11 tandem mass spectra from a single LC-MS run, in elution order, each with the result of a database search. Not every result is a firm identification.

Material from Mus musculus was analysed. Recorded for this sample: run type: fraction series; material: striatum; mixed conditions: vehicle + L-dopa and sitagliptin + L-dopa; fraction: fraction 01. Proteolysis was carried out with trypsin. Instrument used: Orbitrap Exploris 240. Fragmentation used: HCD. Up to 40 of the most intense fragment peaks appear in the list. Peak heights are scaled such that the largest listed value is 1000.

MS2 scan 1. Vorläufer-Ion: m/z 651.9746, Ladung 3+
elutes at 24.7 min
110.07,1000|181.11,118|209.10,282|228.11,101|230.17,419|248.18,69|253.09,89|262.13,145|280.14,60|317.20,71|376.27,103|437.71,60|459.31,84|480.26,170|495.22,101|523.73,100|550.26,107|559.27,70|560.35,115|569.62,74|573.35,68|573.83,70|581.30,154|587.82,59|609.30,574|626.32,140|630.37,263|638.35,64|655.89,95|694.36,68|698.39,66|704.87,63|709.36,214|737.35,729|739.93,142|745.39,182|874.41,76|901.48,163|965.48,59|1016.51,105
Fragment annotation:
  110.07 immonium H
  230.17 intact tag
  253.09 internal-HN(deam)
  317.20 b1
  376.27 y1
  437.71 b5 2+
  459.31 y2-CH4SO
  480.26 b2
  495.22 b6 2+
  523.73 b7 2+
  573.35 y3-CH4SO
  581.30 a3
  609.30 b3
  630.37 y4-CH4SO
  694.36 y4
  709.36 a4
  737.35 b4
  745.39 y5-CH4SO
  874.41 b5
  901.48 y7-CH4SO
  965.48 y7
  1016.51 y8-CH4SO
ID: (tmt)-SYEQHN(deam)GVDGNM(ox)K(tmt), probability 90%

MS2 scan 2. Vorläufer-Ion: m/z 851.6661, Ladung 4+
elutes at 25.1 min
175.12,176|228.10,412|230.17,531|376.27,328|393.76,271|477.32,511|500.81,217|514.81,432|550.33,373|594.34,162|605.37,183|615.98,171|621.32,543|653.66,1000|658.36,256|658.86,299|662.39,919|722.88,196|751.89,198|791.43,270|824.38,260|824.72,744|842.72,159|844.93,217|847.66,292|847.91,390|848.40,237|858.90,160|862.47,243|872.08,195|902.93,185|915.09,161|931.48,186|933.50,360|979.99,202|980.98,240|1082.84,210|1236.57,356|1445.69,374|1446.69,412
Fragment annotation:
  230.17 intact tag
  376.27 y1
  393.76 b3 2+
  477.32 y2
  514.81 b6 2+
  550.33 b7 2+
  605.37 y3
  653.66 b15 3+
  658.36 b9 2+
  658.86 b9 2+ isotope
  662.39 y4
  722.88 b10 2+
  791.43 y5
  824.38 b21 3+
  824.72 b21 3+ isotope
  858.90 y15 2+
  862.47 y6
  933.50 y7
  979.99 b15 2+
  1445.69 y13
  1446.69 y13 isotope
ID: (tmt)-K(tmt)AQGGQASEEGADRN(deam)GGPGEDAAEGQTK(tmt), probability 90%

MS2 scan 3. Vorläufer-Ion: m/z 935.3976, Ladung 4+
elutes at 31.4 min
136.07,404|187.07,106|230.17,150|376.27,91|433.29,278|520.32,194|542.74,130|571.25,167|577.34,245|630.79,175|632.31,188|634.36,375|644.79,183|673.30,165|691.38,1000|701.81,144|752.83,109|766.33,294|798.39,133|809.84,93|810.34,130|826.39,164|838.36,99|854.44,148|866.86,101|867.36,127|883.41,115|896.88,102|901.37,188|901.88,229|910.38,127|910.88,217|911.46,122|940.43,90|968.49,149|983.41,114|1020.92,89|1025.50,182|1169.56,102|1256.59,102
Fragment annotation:
  136.07 immonium Y
  187.07 internal-GE
  230.17 intact tag
  376.27 y1
  433.29 y2
  520.32 y3
  542.74 b11 2+
  571.25 b12 2+
  577.34 y4
  632.31 b6
  634.36 y5
  644.79 b13 2+
  673.30 b14 2+
  691.38 y6
  701.81 b15 2+
  766.33 b16 2+
  798.39 a7
  809.84 b17 2+
  810.34 b17 2+ isotope
  826.39 b7
  838.36 b18 2+
  854.44 y7
  866.86 b19 2+
  867.36 b19 2+ isotope
  883.41 b8
  901.37 b20-H2O 2+
  901.88 b20-H2O 2+ isotope
  910.38 b20 2+
  910.88 b20 2+ isotope
  911.46 y8
  940.43 b9
  968.49 y9
  1025.50 y10
  1169.56 y12
  1256.59 y13
ID: (tmt)-GGSGGSH(cam)GGGSGFGGESGGSYGGGEEASGSGGGYGGGSGK(tmt), probability 75% / something unlisted, probability 25%

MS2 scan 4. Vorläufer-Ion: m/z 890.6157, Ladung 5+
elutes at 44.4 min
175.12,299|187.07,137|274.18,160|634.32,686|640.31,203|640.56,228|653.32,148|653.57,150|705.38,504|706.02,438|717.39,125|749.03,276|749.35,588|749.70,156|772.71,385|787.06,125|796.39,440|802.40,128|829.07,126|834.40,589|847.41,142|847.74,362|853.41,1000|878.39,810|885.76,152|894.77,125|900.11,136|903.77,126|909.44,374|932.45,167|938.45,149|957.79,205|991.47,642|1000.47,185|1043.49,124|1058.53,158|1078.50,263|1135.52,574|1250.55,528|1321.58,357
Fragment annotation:
  175.12 y1
  187.07 internal-GE
  274.18 y2
  634.32 y5
  705.38 b9 2+
  706.02 b16 3+
  717.39 b5
  749.03 b17 3+
  749.35 y6
  772.71 b18 3+
  796.39 b19 3+
  834.40 b20 3+
  853.41 b21 3+
  878.39 y7
  885.76 b22 3+
  909.44 b23 3+
  938.45 b24 3+
  991.47 y8
  1000.47 b26 3+
  1058.53 b16 2+
  1078.50 y9
  1135.52 y10
  1250.55 y11
  1321.58 y12
ID: (tmt)-TASVEYK(tmt)GDGGRHPSDEAANGPASGEQADGSLEDSC(cam)IVR via the M+1 peak, probability 85% / (tmt)-TASVEYK(tmt)GDGGRHPSDEAAN(deam)GPASGEQADGSLEDSC(cam)IVR, probability 10%
The extra dalton could be deamidation or an isotope peak.

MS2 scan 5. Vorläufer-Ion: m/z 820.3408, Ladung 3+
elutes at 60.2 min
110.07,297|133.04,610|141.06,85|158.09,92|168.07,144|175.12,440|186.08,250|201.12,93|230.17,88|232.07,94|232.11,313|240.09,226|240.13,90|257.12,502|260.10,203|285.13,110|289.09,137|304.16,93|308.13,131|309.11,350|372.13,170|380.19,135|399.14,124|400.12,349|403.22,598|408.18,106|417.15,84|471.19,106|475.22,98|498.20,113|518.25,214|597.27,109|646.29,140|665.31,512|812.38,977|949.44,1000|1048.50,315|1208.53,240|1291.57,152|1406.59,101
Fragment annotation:
  110.07 immonium H
  133.04 immonium C(cam)
  158.09 a2
  168.07 b2-H2O
  175.12 y1
  186.08 b2
  201.12 internal-VT
  232.07 internal-AC(cam)
  232.11 internal-C(cam)V-CO
  240.09 b3-NH3
  257.12 b3
  260.10 internal-C(cam)V
  285.13 internal-HF
  289.09 internal-GAC(cam)
  304.16 y2
  399.14 b4-H2O
  400.12 b4-NH3
  403.22 y3
  417.15 b4
  475.22 y7 2+
  498.20 b5-H2O
  518.25 y4
  597.27 b6-H2O
  665.31 y5
  812.38 y6
  949.44 y7
  1048.50 y8
  1208.53 y9
  1291.57 y10-CH4SO
  1406.59 y11-CH4SO
ID: QGAC(cam)VVTGSEDM(ox)C(cam)VHFFDVER, probability 99%

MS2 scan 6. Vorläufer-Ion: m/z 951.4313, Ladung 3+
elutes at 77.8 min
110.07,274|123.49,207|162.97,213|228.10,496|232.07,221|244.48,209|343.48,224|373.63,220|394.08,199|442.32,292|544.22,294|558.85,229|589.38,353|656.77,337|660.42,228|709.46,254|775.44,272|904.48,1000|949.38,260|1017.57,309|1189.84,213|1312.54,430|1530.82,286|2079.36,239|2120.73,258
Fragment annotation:
  110.07 immonium H
  442.32 b2
  589.38 b3
  660.42 b4
  775.44 b5
  904.48 b6
  949.38 y8-CH4SO
  1017.57 b7
  1312.54 y11-CH4SO
ID: (tmt)-IVFADEIAC(cam)INPEHC(cam)M(ox)QVC(cam)GSR via the M+1 peak, probability 85% / something unlisted, probability 15%

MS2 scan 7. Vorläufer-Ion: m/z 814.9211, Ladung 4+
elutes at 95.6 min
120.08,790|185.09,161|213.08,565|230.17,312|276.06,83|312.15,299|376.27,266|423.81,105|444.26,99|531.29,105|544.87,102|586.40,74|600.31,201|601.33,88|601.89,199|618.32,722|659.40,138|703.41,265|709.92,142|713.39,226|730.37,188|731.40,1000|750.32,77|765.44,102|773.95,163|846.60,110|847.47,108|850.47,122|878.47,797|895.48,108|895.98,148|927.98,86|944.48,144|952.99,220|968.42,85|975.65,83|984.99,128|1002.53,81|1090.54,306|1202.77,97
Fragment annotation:
  120.08 immonium F
  185.09 internal-PD-CO
  213.08 internal-PD
  230.17 intact tag
  276.06 internal-N(deam)C(cam)
  312.15 internal-PDV
  376.27 y1
  423.81 y3 2+
  444.26 b2
  531.29 b3
  544.87 y5 2+
  600.31 b4-H2O
  601.89 y6 2+
  618.32 b4
  659.40 y7 2+
  703.41 a5
  709.92 y8 2+
  713.39 b5-H2O
  731.40 b5
  765.44 y9-NH3 2+
  773.95 y9 2+
  846.60 y3
  847.47 y10 2+
  850.47 a6
  878.47 b6
  952.99 y12-CH4SO 2+
  975.65 y4
  984.99 y12 2+
  1090.54 b8
  1202.77 y6
ID: (tmt)-DVSSLFPDVVN(deam)C(cam)M(ox)QTDNLELK(tmt)K(tmt), probability 85% / something unlisted, probability 15%

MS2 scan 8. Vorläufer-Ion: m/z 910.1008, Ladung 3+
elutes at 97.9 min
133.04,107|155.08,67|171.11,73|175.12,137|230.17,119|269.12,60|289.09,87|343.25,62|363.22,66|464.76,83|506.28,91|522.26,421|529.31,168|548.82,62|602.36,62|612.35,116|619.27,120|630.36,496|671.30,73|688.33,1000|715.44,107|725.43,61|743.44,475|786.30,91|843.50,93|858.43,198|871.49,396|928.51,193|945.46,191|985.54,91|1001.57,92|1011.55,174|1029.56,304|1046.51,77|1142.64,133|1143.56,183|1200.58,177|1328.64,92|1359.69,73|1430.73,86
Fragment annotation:
  133.04 immonium C(cam)
  155.08 internal-GP
  171.11 internal-GL
  175.12 y1
  230.17 intact tag
  289.09 internal-C(cam)GA
  343.25 b1
  522.26 y4
  529.31 b3
  602.36 a4
  612.35 b4-H2O
  630.36 b4
  688.33 y6-H3PO4
  715.44 a5
  725.43 b5-H2O
  743.44 b5
  786.30 y6
  843.50 a6
  858.43 y8-H3PO4
  871.49 b6
  928.51 b7
  945.46 y9-H3PO4
  1001.57 a8
  1011.55 b8-H2O
  1029.56 b8
  1046.51 y10-H3PO4
  1142.64 b9
  1143.56 y11-H3PO4
  1200.58 y12-H3PO4
  1328.64 y14-H3PO4
  1359.69 b11
  1430.73 b12
ID: (tmt)-LGETLQGTLC(cam)GAGPTSGLPS(ph)PSYR, probability 98%

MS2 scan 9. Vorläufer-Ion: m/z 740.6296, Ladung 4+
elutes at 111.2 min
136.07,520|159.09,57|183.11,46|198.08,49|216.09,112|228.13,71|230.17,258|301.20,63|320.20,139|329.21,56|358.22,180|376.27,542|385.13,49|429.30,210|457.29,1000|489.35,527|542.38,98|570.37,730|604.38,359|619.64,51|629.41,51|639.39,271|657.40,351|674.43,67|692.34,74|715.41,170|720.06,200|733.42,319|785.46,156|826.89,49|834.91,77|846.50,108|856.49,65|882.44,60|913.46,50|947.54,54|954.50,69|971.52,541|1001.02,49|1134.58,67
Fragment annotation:
  136.07 immonium Y
  198.08 internal-SQ-H2O
  216.09 internal-SQ
  228.13 internal-LN
  230.17 intact tag
  301.20 b1
  358.22 b2
  376.27 y1
  429.30 a3
  457.29 b3
  489.35 y2
  542.38 a4
  570.37 b4
  604.38 y3
  629.41 a5
  639.39 b5-H2O
  657.40 b5
  715.41 y4-H2O
  733.42 y4
  785.46 b6
  846.50 y5
  856.49 b7
  913.46 y13 2+
  947.54 y6
  954.50 b8-NH3
  971.52 b8
  1134.58 b9
ID: (tmt)-AGVLSQADYLNLVQC(cam)ETLEDLK(tmt) plus a sodium ion in place of a proton (+21.982 Da), site not determined, probability 90%

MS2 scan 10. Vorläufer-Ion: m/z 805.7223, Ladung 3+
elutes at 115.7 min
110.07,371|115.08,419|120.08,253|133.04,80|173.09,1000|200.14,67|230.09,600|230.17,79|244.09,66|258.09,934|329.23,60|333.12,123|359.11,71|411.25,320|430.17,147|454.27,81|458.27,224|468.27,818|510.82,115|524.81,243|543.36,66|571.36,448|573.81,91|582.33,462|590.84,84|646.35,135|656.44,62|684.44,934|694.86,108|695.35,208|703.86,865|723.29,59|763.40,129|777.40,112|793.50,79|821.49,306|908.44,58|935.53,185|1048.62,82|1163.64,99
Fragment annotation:
  110.07 immonium H
  120.08 immonium F
  133.04 immonium C(cam)
  173.09 y2
  230.09 internal-PC(cam)-CO
  230.17 intact tag
  244.09 internal-DQ
  258.09 internal-PC(cam)
  329.23 b1
  333.12 y3
  359.11 internal-DQD
  411.25 b5 2+
  430.17 y4
  458.27 b2
  468.27 b6 2+
  524.81 b7 2+
  543.36 a3
  571.36 b3
  573.81 b8-NH3 2+
  582.33 b8 2+
  646.35 b9 2+
  656.44 a4
  684.44 b4
  694.86 b10-H2O 2+
  695.35 b10-NH3 2+
  703.86 b10 2+
  777.40 b11 2+
  793.50 a5
  821.49 b5
  908.44 b13 2+
  935.53 b6
  1048.62 b7
  1163.64 b8
ID: (tmt)-VELLHNIDQDFFDGLPC(cam)PG, probability 99%

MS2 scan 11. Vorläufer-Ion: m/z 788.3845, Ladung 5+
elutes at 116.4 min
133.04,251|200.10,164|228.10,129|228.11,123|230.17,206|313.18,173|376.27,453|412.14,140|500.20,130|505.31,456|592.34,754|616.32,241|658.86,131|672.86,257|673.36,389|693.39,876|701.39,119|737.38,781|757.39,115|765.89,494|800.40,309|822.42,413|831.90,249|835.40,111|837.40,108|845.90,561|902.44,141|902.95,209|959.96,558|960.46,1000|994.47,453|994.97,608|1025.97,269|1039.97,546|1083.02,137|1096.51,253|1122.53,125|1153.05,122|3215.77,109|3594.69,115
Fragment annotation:
  133.04 immonium C(cam)
  200.10 internal-QA
  230.17 intact tag
  313.18 internal-LQA
  376.27 y1
  505.31 y2
  592.34 y3
  616.32 b10 2+
  672.86 b11 2+
  673.36 b11 2+ isotope
  693.39 y4
  701.39 b5
  737.38 b12 2+
  765.89 b13 2+
  822.42 y5
  837.40 b14-NH3 2+
  845.90 b14 2+
  902.44 b15 2+
  902.95 b15 2+ isotope
  959.96 b16 2+
  960.46 b16 2+ isotope
  1039.97 b17 2+
  1096.51 b18 2+
  1122.53 y8
  1153.05 b19 2+
ID: (tmt)-ITAADRTEGSLEGC(cam)LDC(cam)LLQALAQN(deam)NAETSEK(tmt), probability 60% / (tmt)-ITAADRTEGSLEGC(cam)LDC(cam)LLQALAQNN(deam)AETSEK(tmt), probability 25% / something unlisted, probability 15%